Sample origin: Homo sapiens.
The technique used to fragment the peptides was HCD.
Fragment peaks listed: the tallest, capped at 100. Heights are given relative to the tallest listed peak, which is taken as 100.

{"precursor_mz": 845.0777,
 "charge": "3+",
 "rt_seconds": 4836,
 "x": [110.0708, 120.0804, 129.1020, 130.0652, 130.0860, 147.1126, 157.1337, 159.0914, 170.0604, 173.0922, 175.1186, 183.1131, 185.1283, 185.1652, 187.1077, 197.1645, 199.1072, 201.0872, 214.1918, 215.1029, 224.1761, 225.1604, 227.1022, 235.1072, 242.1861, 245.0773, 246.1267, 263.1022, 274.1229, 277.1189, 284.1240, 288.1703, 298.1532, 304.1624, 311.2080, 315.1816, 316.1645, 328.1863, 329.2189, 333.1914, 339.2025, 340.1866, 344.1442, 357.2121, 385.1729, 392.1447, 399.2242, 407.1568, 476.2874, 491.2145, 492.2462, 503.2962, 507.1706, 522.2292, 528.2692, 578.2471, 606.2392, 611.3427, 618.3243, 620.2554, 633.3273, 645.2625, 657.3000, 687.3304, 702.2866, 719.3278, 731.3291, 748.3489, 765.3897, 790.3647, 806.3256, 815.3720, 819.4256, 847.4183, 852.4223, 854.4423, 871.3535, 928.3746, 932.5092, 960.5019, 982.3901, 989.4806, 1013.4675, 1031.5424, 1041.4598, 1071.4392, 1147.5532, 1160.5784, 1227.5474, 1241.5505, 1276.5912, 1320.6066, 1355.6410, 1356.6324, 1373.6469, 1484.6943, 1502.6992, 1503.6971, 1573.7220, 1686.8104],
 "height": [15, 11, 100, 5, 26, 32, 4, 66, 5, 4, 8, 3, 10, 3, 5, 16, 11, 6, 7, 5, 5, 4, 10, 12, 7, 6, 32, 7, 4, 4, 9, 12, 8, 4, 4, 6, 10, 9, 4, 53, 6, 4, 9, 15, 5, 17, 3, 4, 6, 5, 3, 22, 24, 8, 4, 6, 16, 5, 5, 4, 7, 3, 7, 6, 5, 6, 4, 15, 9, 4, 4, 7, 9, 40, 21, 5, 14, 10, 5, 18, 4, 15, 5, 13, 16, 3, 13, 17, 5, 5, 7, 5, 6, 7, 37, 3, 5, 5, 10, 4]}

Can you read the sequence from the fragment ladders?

The precursor at m/z 845.0777, charge 3+, has a neutral mass of 2532.211 Da.

Beginning at water plus a proton (19.018), read the y ions from the C-terminus:
y1 147.1126: +128.0948 = K
y2 333.1914: +186.0788 = W
y4 503.2962: +170.1048 = possibly A + V, or G + L/I (order not shown)
y5 618.3243: +115.0281 = D
y6 765.3897: +147.0654 = F
y7 852.4223: +87.0326 = S
y8 989.4806: +137.0583 = H
y10 1147.5532: +158.0726 = possibly A + S, or G + T (order not shown)
y11 1276.5912: +129.0380 = E
y12 1373.6469: +97.0557 = P
y13 1502.6992: +129.0523 = E
y14 1573.7220: +71.0228 = A
y15 1686.8104: +113.0884 = L/I
From the last y ion to the whole peptide (MH+): 846.41 = an unresolved gap

From the N-terminus, the b series, with one proton (1.007) as its origin:
b2 242.1861: +241.1788 = possibly K + L/I (order not shown)
b3 357.2121: +115.0260 = D
b5 633.3273: +276.1152 = possibly E + F (order not shown)
b6 748.3489: +115.0216 = D
b7 847.4183: +99.0694 = V
b8 960.5019: +113.0836 = L/I
b9 1031.5424: +71.0405 = A
b10 1160.5784: +129.0360 = E

Sequence with mass gaps: <241.1788>D<276.1152>DVLAEPE<158.0726>HSFD<170.1048>WK. Read L as L or I.

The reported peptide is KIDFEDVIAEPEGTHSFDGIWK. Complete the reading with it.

241.1788: KI, 241.179 by calculation
276.1152: FE, 276.111 by calculation
158.0726: GT, 158.069 by calculation
170.1048: GI, 170.106 by calculation
Calculated mass 2532.217 Da; observed 2532.211 Da.

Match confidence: very strong, 99%
Identified fragments:
110.0708,H immonium
120.0804,F immonium
129.1020,y1-H2O
130.0860,y1-NH3
147.1126,y1
157.1337,internal-IA-CO
159.0914,W immonium
173.0922,internal-AE-CO
185.1283,internal-IA
187.1077,internal-DV-CO
199.1072,internal-EP-CO
201.0872,internal-AE
214.1918,a2
215.1029,internal-DV
224.1761,b2-H2O
225.1604,b2-NH3
227.1022,internal-EP
235.1072,internal-SF
242.1861,b2
245.0773,internal-ED
263.1022,internal-DF
277.1189,internal-FE
284.1240,internal-PEG
315.1816,y2-H2O
316.1645,y2-NH3
328.1863,internal-DVI
329.2189,a3
333.1914,y2
339.2025,b3-H2O
340.1866,b3-NH3
344.1442,internal-EDV
357.2121,b3
385.1729,internal-PEGT
392.1447,internal-DFE
399.2242,internal-DVIA
407.1568,internal-SFDG
491.2145,internal-FEDV
503.2962,y4
507.1706,internal-DFED
522.2292,internal-PEGTH
618.3243,y5
633.3273,b5
687.3304,y12 2+
731.3291,b6-NH3
748.3489,b6
765.3897,y6
819.4256,a7
847.4183,b7
852.4223,y7
932.5092,a8
960.5019,b8
989.4806,y8
1031.5424,b9
1147.5532,y10
1160.5784,b10
1276.5912,y11
1355.6410,y12-H2O
1356.6324,y12-NH3
1373.6469,y12
1502.6992,y13
1503.6971,y13 isotope
1573.7220,y14
1686.8104,y15